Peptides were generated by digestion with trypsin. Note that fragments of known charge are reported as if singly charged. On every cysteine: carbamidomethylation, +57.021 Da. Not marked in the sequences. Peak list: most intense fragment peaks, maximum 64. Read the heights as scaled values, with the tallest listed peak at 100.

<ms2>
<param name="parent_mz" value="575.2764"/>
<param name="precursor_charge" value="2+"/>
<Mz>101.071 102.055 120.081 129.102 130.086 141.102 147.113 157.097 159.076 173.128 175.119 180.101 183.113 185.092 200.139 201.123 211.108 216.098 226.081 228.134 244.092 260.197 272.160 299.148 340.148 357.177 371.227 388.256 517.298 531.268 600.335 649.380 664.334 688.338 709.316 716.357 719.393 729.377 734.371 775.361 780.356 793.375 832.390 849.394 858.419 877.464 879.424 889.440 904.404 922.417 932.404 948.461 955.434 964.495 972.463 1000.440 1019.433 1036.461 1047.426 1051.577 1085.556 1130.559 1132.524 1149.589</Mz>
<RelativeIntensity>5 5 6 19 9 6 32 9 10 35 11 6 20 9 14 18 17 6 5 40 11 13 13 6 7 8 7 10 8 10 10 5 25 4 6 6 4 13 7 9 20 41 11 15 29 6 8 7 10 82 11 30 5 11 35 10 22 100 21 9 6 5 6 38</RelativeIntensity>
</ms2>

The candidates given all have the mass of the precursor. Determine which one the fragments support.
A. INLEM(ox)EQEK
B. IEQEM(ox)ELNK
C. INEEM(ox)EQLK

Final answer: C, INEEM(ox)EQLK.

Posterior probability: 0.99
Peaks accounted for: 147.113 [y1+] | 260.197 [y2+] | 388.256 [y3+] | 517.298 [y4+] | 664.334 [y5+] | 793.375 [y6+] | 922.417 [y7+] | 1036.461 [y8+] | 228.134 [b2+] | 357.177 [b3+] | 129.102 [y1-H2O+] | 130.086 [y1-NH3+] | 371.227 [y3-NH3+] | 600.335 [y5-CH4SO+] | 729.377 [y6-CH4SO+] | 775.361 [y6-H2O+] | 858.419 [y7-CH4SO+] | 904.404 [y7-H2O+] | 972.463 [y8-CH4SO+] | 1019.433 [y8-NH3+] | 211.108 [b2-NH3+] | 340.148 [b3-NH3+] | 200.139 [a2+] | 216.098 [int NE-CO] | 226.081 [int NE-H2O] | 244.092 [int NE] | 101.071 [imm(Q)] | 102.055 [imm(E)]